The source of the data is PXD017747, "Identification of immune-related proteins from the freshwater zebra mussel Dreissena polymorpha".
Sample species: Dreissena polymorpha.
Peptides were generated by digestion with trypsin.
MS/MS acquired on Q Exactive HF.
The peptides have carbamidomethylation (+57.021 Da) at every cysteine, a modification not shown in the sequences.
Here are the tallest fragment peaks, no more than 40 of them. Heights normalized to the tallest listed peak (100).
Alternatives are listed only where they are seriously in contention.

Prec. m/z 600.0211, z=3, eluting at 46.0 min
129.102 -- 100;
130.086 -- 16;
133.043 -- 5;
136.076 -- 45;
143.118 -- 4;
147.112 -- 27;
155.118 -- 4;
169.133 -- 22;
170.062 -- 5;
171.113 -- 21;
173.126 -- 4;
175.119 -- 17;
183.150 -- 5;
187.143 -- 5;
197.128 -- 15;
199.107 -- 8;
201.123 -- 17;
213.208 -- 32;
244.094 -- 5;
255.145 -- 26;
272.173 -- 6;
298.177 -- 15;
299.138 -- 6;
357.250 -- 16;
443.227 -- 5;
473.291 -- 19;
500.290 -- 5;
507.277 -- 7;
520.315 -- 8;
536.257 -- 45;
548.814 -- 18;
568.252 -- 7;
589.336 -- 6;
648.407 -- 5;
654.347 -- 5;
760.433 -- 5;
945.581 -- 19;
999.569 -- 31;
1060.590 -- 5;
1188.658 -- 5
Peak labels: 129.102 is y1-H2O+; 130.086 is y1-NH3+; 136.076 is immonium Y; 147.112 is y1+; 298.177 is internal PVT; 357.250 is y3+; 473.291 is y8++; 520.315 is y4+; 589.336 is internal PTVKY; 648.407 is y5+; 654.347 is internal PVTLQD; 945.581 is y8+; 1060.590 is y9+; 1188.658 is y10+
Possible identities:
- KAPVTLQDPTVKYPLK - 90%
Molecular formula: C84H140N20O23; Monoisotopic mass: 1797.0400 Da; Error: +0.8 ppm; Bond coverage: 7 of 15; Neutral mass: 1797.041 Da; Stretches of unproven order: K1-L6, P9-V11, P14-L15